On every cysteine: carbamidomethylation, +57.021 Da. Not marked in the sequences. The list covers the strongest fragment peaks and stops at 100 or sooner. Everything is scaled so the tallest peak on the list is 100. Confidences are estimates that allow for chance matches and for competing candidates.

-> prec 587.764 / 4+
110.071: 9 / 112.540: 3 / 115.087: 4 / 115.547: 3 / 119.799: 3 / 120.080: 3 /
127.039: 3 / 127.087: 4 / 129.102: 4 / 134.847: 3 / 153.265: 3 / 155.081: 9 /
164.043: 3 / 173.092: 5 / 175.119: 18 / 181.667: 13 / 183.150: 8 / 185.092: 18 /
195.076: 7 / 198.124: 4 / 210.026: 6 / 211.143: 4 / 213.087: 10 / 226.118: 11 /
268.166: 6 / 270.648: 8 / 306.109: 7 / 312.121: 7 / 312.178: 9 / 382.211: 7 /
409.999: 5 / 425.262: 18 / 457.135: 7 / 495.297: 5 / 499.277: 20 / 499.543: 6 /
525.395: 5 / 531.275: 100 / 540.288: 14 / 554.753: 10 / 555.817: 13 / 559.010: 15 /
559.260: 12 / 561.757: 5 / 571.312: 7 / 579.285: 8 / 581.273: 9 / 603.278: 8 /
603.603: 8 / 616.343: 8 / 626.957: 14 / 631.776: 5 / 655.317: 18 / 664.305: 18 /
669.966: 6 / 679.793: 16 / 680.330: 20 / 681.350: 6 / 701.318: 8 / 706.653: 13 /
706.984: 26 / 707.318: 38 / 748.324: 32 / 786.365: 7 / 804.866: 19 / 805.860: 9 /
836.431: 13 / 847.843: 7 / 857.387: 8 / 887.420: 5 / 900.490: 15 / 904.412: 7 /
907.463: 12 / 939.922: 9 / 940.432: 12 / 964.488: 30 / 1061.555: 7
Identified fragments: 175.119 is y1+ +R, 312.178 is y2+ +H, 425.262 is y3+ +L, 540.288 is y4+ +D, 270.648 is y4++, 655.317 is y5+ +D, 786.365 is y6+ +M, 857.387 is y7+ +A, 679.793 is y11++, 748.324 is y12++ +H, 804.866 is y13++ +L, 904.412 is y15++ +AQ, 603.278 is y15+++, 939.922 is y16++ +A, 626.957 is y16+++, 669.966 is y17+++ +E, 559.010 is y19++++ +PQ, 213.087 is b2+ +DP, 195.076 is b2-H2O+, 185.092 is a2+, 110.071 is imm(H), 559.260 is y19++++ iso1, 940.432 is y16++ iso1
Possible identities:
1) DPQEAAQLHDRDDAMDDLHR | secure
Theoretical neutral mass: 2347.0247 Da; Explained intensity: 34%; Cleavages seen: 15 of 19; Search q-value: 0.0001; Neutral mass: 2347.027 Da

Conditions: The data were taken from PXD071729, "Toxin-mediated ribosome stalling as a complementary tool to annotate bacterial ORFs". Sample origin: Mycobacterium tuberculosis H37Rv. The proteins had been digested by trypsin. The mass spectrometer used for acquisition was Orbitrap Eclipse.